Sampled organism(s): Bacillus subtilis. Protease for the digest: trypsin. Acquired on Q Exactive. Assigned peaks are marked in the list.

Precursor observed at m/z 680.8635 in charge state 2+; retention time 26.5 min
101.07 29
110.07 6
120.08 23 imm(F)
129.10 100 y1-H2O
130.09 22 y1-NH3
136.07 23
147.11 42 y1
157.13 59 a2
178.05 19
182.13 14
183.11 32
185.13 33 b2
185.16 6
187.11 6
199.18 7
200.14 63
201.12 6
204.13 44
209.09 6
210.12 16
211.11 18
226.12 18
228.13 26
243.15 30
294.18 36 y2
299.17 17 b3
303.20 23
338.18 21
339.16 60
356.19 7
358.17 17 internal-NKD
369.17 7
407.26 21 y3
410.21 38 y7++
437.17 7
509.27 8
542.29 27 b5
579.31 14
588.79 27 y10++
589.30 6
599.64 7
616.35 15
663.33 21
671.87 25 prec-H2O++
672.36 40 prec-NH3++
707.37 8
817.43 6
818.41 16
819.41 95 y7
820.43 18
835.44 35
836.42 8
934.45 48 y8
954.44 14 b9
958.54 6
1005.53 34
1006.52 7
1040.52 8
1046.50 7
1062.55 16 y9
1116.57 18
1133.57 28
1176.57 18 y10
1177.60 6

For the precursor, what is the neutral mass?
The neutral mass is 1359.712 Da, from (m/z − 1.00728) × 2.

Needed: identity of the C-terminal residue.
Lysine, K.

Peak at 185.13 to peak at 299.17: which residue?
The peaks are 114.04 apart, matching asparagine (N) with residue mass 114.04.

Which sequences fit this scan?
#1 AINKDPEADIFK (confidence 90%)